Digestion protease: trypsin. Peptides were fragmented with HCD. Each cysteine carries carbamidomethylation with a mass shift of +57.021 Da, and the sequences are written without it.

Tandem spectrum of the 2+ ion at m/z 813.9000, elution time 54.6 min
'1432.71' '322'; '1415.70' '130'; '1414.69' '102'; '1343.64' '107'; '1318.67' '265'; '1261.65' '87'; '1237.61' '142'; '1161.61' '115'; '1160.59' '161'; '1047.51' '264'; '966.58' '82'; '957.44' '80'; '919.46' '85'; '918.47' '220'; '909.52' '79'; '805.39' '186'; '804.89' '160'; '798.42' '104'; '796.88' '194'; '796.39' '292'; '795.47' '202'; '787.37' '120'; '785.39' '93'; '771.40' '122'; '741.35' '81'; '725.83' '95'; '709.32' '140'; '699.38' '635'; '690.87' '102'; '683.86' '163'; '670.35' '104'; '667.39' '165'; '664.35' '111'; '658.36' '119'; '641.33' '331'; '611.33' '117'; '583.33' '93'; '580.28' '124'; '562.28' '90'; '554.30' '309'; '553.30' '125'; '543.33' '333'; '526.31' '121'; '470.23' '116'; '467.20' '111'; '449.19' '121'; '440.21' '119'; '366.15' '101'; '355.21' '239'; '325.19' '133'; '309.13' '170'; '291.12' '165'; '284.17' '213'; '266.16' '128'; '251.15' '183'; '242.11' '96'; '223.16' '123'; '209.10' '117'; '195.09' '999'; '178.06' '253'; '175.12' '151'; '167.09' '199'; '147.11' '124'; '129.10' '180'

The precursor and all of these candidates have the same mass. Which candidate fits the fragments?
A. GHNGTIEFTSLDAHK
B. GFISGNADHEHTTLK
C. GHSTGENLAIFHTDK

Choice A, GHNGTIEFTSLDAHK. Matched b and y fragment ions: 22 for A, 2 for B and 4 for C.

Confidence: 0.99
Fragment matches: 147.11 y_1; 284.17 y_2; 355.21 y_3; 470.23 y_4; 583.33 y_5; 670.35 y_6; 771.40 y_7; 918.47 y_8; 1047.51 y_9; 1160.59 y_10; 1261.65 y_11; 1318.67 y_12; 1432.71 y_13; 785.39 y_14++; 195.09 b_2; 309.13 b_3; 366.15 b_4; 467.20 b_5; 580.28 b_6; 709.32 b_7; 957.44 b_9; 1343.64 b_13; 129.10 y_1-H2O; 266.16 y_2-H2O; 1414.69 y_13-H2O; 291.12 b_3-H2O; 449.19 b_5-H2O; 562.28 b_6-H2O; 167.09 a_2; 804.89 precursor-H2O++; 805.39 precursor-NH3++; 209.10 int. AH; 1415.70 y_13-H2O isotope